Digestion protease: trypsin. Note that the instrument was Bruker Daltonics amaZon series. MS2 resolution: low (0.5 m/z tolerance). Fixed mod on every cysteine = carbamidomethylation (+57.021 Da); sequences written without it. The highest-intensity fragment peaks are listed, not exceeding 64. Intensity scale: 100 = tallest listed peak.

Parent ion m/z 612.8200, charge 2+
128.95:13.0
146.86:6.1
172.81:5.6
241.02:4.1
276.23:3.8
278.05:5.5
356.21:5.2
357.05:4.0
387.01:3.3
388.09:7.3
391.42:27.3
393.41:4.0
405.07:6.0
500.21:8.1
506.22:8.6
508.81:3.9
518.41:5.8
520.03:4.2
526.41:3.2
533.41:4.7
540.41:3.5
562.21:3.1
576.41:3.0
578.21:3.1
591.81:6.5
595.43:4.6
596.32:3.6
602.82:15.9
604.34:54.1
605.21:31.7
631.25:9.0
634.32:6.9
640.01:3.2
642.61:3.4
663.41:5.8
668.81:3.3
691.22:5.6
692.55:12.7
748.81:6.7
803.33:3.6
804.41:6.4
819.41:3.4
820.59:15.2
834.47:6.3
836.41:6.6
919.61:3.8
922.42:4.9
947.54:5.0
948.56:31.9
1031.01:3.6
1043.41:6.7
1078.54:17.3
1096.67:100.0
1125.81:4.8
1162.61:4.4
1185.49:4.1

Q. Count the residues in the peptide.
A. 10 residues in total.

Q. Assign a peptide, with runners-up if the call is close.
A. KFEQATEIMK
Confidence: 0.99

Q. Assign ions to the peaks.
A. 128.95 [y1-H2O] | 276.23 [b2] | 278.05 [y2] | 391.42 [y3] | 533.41 [b4] | 576.41 [a5] | 692.55 [y6] | 820.59 [y7] | 834.47 [b7] | 919.61 [a8] | 947.54 [b8] | 1078.54 [b9] | 1096.67 [y9]